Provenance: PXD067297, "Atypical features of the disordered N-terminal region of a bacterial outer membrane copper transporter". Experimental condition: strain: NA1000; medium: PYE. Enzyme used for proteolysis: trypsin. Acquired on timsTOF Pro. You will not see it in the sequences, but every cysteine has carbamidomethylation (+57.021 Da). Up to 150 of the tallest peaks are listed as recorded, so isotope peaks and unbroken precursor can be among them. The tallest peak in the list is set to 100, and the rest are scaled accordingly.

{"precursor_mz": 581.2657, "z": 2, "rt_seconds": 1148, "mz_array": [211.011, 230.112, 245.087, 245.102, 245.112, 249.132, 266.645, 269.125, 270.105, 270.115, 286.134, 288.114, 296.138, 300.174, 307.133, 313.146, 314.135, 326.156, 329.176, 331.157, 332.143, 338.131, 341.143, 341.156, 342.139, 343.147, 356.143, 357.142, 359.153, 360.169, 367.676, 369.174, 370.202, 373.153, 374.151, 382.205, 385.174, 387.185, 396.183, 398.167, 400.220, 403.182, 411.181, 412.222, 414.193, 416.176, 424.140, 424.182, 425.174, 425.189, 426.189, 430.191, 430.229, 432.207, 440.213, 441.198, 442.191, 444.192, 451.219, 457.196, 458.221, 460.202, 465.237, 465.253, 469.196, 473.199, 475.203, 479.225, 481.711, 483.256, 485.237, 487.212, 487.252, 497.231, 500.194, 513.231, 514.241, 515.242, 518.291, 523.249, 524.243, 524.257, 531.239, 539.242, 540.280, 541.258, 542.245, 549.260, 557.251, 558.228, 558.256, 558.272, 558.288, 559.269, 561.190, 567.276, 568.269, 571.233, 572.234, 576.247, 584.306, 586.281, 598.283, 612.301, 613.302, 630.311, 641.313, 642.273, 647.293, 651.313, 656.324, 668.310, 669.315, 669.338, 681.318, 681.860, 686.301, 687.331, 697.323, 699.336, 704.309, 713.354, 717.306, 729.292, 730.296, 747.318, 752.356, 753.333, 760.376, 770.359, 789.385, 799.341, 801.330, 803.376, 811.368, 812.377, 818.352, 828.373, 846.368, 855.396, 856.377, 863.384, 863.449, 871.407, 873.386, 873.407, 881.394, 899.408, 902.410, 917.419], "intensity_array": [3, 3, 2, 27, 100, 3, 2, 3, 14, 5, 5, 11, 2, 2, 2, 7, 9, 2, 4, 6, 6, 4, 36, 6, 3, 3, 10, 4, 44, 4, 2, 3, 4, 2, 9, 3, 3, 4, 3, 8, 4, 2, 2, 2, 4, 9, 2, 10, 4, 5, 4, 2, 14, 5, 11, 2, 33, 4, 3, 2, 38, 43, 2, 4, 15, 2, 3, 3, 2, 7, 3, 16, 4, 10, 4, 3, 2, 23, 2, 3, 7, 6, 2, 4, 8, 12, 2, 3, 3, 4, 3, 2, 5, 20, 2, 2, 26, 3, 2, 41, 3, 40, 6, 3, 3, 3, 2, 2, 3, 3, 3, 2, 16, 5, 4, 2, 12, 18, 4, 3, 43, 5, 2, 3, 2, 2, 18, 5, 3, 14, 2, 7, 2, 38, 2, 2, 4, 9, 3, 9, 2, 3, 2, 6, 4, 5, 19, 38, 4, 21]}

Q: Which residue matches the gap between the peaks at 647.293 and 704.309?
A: They sit 57.016 apart, and that matches glycine (G) (residue mass 57.021).

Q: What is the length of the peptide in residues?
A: 12 residues.

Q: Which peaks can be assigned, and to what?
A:
- 245.112: y2
- 374.151: y3
- 475.203: y4
- 576.247: y5
- 647.293: y6
- 704.309: y7
- 803.376: y8
- 288.114: b3
- 359.153: b4
- 458.221: b5
- 515.242: b6
- 586.281: b7
- 687.331: b8
- 917.419: b10
- 356.143: y3-H2O
- 457.196: y4-H2O
- 558.228: y5-H2O
- 686.301: y7-H2O
- 270.105: b3-H2O
- 341.143: b4-H2O
- 440.213: b5-H2O
- 497.231: b6-H2O
- 568.269: b7-H2O
- 669.315: b8-H2O
- 770.359: b9-H2O
- 899.408: b10-H2O
- 331.157: a4
- 430.229: a5
- 558.288: a7
- 230.112: internal-GAT
- 314.135: internal-TTE-H2O
- 332.143: internal-TTE
- 387.185: internal-DTAV
- 403.182: internal-ATTE

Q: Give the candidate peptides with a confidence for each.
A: {"ADTAVGATTEPE": "99%"}